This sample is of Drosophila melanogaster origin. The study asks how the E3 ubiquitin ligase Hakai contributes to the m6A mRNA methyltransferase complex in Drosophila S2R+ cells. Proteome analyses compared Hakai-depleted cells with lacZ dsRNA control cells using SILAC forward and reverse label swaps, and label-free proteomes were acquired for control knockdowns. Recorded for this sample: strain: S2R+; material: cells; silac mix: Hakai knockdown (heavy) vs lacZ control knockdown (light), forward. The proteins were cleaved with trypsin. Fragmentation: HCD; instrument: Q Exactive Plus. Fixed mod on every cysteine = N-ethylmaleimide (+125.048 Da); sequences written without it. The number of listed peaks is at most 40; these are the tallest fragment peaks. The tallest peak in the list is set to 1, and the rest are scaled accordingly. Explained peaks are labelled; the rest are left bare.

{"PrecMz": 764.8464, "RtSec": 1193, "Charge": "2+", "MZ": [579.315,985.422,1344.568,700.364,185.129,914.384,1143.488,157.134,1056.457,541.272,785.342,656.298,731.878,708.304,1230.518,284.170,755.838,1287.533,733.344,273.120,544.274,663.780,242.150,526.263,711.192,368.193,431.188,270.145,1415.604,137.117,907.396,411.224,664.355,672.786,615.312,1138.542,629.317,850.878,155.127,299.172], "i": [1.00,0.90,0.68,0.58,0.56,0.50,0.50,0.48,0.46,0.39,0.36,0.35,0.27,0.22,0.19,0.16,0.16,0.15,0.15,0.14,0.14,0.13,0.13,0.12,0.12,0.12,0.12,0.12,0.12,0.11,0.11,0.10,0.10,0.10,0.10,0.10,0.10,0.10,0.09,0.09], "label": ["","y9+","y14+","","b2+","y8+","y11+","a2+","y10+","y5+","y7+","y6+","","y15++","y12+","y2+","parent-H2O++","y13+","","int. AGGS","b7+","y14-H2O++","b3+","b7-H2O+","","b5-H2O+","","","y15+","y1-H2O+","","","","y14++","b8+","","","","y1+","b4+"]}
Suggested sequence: IAGGSSAAEEDGAEEK[Label:13C(6)15N(2)] - near certain
Modifications: a heavy SILAC label on K16
Chemical formula: C54[13C]6H97N15[15N]2O29
Matched intensity: 72%
Bonds covered: 13 of 15
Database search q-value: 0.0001
Organism: Drosophila melanogaster
Observed mass: 1527.678 Da
Residues whose order the peaks leave open: G12-E14